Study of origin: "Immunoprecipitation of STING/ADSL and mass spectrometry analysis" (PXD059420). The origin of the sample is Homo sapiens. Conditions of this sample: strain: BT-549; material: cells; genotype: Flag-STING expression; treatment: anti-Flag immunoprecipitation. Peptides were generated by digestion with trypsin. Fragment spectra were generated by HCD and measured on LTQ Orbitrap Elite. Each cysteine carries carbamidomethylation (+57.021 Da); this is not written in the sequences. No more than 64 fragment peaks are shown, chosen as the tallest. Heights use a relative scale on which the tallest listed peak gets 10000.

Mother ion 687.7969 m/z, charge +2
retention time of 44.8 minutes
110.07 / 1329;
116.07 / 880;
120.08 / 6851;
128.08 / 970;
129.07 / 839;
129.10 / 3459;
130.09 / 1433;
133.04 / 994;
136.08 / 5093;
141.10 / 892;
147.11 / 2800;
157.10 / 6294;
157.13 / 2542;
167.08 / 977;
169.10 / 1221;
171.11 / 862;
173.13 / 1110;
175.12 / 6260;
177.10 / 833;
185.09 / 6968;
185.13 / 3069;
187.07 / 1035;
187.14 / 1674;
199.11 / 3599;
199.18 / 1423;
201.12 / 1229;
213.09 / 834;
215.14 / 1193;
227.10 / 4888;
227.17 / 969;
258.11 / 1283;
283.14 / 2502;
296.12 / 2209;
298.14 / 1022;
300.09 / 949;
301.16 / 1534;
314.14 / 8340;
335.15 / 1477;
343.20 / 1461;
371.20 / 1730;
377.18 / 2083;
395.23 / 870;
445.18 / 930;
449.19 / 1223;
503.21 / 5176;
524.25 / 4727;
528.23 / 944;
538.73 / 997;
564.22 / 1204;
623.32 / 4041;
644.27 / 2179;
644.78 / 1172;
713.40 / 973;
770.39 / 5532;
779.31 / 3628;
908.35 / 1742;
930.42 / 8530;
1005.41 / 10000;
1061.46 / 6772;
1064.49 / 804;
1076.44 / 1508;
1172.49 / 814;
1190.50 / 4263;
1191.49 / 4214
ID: SPEMCFVFSDR, near certain, 99%
Calculated mass: 1373.5744 Da
Matched intensity: 50%
Bonds covered: 8 of 10
Source protein: Adenylosuccinate lyase (ADSL, P30566)
Species: Homo sapiens
Observed mass: 1373.579 Da
Termini: one end was not made by the enzyme
Residues whose order the peaks leave open: S1-P2, S9-D10
Fragment ions:
  175.12 y1
  377.18 y3
  524.25 y4
  623.32 y5
  770.39 y6
  930.42 y7
  1061.46 y8
  1190.50 y9
  185.09 b2
  314.14 b3
  445.18 b4
  1172.49 y9-H2O
  167.08 b2-H2O
  296.12 b3-H2O
  157.10 a2
  199.11 int. PE-CO
  227.10 int. PE
  120.08 imm F
  133.04 imm C(cam)